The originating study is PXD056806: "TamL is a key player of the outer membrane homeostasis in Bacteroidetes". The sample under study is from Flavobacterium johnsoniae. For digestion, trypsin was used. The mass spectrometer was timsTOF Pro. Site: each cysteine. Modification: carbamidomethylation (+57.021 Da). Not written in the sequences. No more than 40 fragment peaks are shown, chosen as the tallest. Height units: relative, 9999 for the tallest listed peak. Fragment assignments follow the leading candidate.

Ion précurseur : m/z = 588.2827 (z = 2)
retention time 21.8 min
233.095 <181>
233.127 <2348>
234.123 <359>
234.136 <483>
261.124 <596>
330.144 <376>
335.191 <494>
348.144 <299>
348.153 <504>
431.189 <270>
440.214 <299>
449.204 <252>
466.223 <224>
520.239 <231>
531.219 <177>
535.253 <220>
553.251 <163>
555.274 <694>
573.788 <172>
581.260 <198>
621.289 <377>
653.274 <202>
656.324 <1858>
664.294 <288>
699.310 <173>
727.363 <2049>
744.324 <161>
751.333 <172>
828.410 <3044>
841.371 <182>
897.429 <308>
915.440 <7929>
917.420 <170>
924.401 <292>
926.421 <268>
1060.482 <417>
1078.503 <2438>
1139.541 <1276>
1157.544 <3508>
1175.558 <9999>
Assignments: 1175.558 is parent; 915.440 is y9; 828.410 is y8; 1078.503 is y10; 233.127 is a2; 727.363 is y7; 656.324 is y6; 555.274 is y5; 261.124 is b2; 348.153 is b3; 335.191 is y3; 1060.482 is y10-H2O; 621.289 is b6; 330.144 is b3-H2O; 897.429 is y9-H2O; 924.401 is b9-H2O; 431.189 is b4-H2O; 449.204 is b4; 520.239 is b5; 841.371 is b8
Proposed sequence: PYSTATGYTSK, almost certain
Modified residues: none
Formula: C52H78N12O19
Error: +0.2 ppm
Cleavages seen: 7 of 10
Protein match: SusC-like TonB-dependent receptor (Fjoh_0403, A5FMY7)
Residues: 777-787
Specificity: one end was not made by the enzyme